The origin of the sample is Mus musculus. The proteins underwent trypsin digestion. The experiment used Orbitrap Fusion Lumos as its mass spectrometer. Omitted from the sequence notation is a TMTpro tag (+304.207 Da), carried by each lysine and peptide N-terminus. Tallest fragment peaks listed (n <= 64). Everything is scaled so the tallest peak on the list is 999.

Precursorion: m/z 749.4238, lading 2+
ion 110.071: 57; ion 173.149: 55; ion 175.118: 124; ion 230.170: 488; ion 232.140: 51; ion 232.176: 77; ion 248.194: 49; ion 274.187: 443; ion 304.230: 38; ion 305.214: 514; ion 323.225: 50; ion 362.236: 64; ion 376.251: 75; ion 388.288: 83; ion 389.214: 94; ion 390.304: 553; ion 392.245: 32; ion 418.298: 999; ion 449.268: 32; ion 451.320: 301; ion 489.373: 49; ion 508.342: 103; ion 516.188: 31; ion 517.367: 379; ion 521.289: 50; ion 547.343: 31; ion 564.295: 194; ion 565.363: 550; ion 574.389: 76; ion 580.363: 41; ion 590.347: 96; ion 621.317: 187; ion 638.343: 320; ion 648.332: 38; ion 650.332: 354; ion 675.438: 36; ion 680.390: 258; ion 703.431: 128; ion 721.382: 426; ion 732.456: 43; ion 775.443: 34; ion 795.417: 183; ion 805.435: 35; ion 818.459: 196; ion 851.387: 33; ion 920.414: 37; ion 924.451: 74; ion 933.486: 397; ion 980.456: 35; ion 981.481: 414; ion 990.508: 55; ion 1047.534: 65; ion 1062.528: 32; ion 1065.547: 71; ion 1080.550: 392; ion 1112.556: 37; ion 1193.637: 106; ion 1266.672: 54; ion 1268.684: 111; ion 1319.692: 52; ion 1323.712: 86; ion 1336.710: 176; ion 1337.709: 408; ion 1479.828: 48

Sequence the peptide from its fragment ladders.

The neutral mass of the precursor (m/z 749.4238, 2+) is 1496.833 Da.

y ions read from the C-terminal end; the starting point is water plus a proton (19.018):
y1 451.320: +432.302 = K(+304.21)
y2 508.342: +57.022 = G
y3 565.363: +57.021 = G
y4 680.390: +115.027 = D
y5 795.417: +115.027 = D
y 981.481: +186.064 = a gap, perhaps W, or A + D, or E + G
y 1080.550: +99.069 = V
Delta (MH+ - last y): 417.29 = L/I with the terminal +304.21

From a start of one proton (1.007), the b ions read from the N-terminal end:
b1 418.298: +417.291 = L/I with the terminal +304.21
b2 517.367: +99.069 = V
b3 574.389: +57.022 = G
b4 703.431: +129.042 = E
b5 818.459: +115.028 = D
b6 933.486: +115.027 = D
b7 990.508: +57.022 = G
b8 1047.534: +57.026 = G
From the last b ion up to MH+ less water: 432.30 = K(+304.21)

The spectrum is assigned to IVGEDDGGK, calculated mass 1496.833 Da. The mass differences alone cannot distinguish L from I.

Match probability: 99%
Marked peaks: 451.320 [y1], 508.342 [y2], 565.363 [y3], 680.390 [y4], 795.417 [y5], 981.481 [y7], 1080.550 [y8], 418.298 [b1], 517.367 [b2], 574.389 [b3], 703.431 [b4], 818.459 [b5], 933.486 [b6], 990.508 [b7], 1047.534 [b8], 390.304 [a1], 489.373 [a2], 675.438 [a4], 305.214 [tag ion]